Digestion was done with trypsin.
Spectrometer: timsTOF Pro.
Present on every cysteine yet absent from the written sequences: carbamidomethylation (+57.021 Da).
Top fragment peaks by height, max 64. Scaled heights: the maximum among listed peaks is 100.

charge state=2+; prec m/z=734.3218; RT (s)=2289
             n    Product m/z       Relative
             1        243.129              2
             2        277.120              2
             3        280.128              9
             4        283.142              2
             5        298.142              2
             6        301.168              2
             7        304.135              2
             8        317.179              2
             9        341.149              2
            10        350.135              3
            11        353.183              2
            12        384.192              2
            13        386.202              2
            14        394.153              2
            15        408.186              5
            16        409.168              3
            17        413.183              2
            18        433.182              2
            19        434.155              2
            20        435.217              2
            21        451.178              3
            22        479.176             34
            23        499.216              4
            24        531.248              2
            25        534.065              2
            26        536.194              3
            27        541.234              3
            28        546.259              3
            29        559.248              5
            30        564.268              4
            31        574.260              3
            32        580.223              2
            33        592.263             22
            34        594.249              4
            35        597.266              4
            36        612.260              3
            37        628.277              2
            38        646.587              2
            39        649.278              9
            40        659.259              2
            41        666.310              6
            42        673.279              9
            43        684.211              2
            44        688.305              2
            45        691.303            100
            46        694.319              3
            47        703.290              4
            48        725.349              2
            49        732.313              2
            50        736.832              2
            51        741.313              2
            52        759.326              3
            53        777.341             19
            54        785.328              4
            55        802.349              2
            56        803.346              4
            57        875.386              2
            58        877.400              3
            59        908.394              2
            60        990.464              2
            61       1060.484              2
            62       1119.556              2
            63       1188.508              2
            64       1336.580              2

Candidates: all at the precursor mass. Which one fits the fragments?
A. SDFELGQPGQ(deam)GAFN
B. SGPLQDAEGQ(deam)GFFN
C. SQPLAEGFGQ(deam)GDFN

Selected: A, SDFELGQPGQ(deam)GAFN. Count the b and y ions that match: 10 for A, 2 for B and 2 for C.

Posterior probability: 0.95
Labelled peaks: 280.128: y2+, 408.186: y4+, 594.249: y6+, 691.303: y7+, 350.135: b3+, 479.176: b4+, 592.263: b5+, 649.278: b6+, 777.341: b7+, 1188.508: b12+, 759.326: b7-H2O+, 451.178: a4+, 564.268: a5+, 283.142: int. GQP, 559.248: int. PGQ(deam)GAF